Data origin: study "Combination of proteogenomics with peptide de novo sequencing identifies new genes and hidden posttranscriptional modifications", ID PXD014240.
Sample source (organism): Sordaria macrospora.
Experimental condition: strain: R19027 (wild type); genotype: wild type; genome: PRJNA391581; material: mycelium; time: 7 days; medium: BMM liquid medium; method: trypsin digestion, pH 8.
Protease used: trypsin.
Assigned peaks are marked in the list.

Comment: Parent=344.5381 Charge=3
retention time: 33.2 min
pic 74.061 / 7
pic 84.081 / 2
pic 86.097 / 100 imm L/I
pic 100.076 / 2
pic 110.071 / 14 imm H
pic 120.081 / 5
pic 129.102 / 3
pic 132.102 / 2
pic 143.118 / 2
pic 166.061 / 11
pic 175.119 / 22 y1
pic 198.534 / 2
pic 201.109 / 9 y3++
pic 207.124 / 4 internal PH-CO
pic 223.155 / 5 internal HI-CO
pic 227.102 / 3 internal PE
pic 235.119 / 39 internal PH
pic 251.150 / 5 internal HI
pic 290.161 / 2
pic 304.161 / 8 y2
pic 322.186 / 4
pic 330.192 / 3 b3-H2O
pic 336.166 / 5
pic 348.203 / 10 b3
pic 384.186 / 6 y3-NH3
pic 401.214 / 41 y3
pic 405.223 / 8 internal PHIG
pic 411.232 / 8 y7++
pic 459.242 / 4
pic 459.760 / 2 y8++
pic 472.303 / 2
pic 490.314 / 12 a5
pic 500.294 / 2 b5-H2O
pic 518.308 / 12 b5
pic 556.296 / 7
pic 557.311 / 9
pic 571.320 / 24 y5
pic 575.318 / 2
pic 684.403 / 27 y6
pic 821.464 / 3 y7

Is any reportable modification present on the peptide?
No, there is none to report.

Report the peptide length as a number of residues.
9 residues in total.

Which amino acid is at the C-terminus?
Arginine (R).

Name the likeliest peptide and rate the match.
1. IPHIGIPER - 0.99

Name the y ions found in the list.
y1, y2, y3, y5, y6, y7 and y8.

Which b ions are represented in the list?
b3 and b5.